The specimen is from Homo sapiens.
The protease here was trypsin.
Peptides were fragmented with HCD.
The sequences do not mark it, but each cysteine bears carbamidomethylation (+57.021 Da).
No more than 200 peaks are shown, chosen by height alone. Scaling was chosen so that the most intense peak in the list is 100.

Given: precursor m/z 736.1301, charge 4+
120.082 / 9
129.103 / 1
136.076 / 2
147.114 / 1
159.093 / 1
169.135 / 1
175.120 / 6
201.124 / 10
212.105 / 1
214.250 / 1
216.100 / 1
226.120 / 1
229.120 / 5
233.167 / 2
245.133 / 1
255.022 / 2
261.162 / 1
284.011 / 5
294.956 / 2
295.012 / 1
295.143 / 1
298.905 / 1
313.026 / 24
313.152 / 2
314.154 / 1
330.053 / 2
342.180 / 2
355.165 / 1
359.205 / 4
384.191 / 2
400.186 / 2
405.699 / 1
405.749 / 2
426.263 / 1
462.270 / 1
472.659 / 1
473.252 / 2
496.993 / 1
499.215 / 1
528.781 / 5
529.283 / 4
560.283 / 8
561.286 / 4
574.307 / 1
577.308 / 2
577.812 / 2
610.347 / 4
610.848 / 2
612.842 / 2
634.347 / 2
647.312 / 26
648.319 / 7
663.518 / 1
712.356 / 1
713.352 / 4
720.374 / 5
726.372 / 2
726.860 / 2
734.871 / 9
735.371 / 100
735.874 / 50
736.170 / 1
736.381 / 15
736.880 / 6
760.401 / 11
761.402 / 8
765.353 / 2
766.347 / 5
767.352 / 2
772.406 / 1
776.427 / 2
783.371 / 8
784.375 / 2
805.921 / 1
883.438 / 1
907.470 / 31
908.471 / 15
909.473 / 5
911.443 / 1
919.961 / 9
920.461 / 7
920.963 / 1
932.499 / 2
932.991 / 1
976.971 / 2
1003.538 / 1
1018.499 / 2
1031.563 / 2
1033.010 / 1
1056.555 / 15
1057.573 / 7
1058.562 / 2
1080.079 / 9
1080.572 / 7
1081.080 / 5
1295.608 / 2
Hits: {"DLGNPNTAPPTPELHGINPVFLSSNPSR": 0.90}
Modified residues: none; Calculated monoisotopic mass: 2940.4730 Da; Mass error: +6.2 ppm; Bond coverage: 12 of 27; Source protein: Polyhomeotic-like protein 1 (PHC1, P78364); Position in protein: 912-939; Residues whose order the peaks leave open: D1-L2, G3-N4, P5-A8, P9-T11, P12-N18, P19-V20, P26-S27
Fragment annotation:
907.470,y(8)
647.312,y(6)
908.471,y(8) iso1
760.401,y(7)
201.124,a(2)
919.961,b(18)^2
1080.079,y(20)^2
120.082,Imm-F
783.371,b(8)
761.402,y(7) iso1
560.283,y(5)
920.461,b(18)^2 iso1
648.319,y(6) iso1
1080.572,y(20)^2 iso1
175.120,y(1)
909.473,y(8) iso2
766.347,b(8)-17
229.120,b(2)
1081.080,y(20)^2 iso2
359.205,y(3)
561.286,y(5) iso1
400.186,b(4)
313.152,int PNT
473.252,y(4)
342.180,y(3)-17
765.353,b(8)-18
932.499,y(17)^2
233.167,int FL-28
784.375,b(8) iso1
767.352,b(8)-17 iso1
384.191,int PNTA
920.963,b(18)^2 iso2
216.100,int NT
911.443,b(18)-17^2
212.105,int NP
295.143,int PNT-18
261.162,int FL